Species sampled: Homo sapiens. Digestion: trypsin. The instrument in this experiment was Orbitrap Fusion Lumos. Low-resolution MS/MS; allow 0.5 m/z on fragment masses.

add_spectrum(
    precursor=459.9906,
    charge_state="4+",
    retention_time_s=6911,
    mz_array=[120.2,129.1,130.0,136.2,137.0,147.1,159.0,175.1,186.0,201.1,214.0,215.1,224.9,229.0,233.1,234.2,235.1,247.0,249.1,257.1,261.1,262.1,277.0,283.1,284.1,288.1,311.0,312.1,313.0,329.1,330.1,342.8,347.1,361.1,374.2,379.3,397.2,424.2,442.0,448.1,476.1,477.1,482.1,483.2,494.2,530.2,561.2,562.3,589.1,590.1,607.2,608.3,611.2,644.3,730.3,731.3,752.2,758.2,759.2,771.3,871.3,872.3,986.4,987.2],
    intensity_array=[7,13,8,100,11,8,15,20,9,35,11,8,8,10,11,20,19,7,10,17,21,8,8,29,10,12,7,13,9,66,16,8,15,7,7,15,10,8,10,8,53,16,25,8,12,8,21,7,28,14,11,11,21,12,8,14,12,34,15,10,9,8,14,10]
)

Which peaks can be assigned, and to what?
- Y immonium, 136.2
- b3, 329.1
- b4, 476.1
- y6, 758.2
- b5, 589.1
- y4, 482.1
- a5 or y14+++, 561.2
- y5, 611.2
- y1, 175.1
- b4 iso1, 477.1
- y6 iso1, 759.2
- y8, 986.4
- b5 iso1, 590.1
- y2, 288.1
- b6, 752.2
- b2, 214.0
- y8 iso1, 987.2
- a2, 186.0
- y7, 871.3
- y4 iso1, 483.2
- a4, 448.1
- b3-H2O, 311.0

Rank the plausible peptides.
RGDFIYVDIFEGHLR (confidence 0.99)

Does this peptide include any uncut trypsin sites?
1; cleavage was missed after R1.

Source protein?
Chondroitin sulfate proteoglycan 4 (CSPG4, Q6UVK1), residues 247 to 261.

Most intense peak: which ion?
The annotation at m/z 136.2 is Y immonium, which stands for the immonium ion of tyrosine.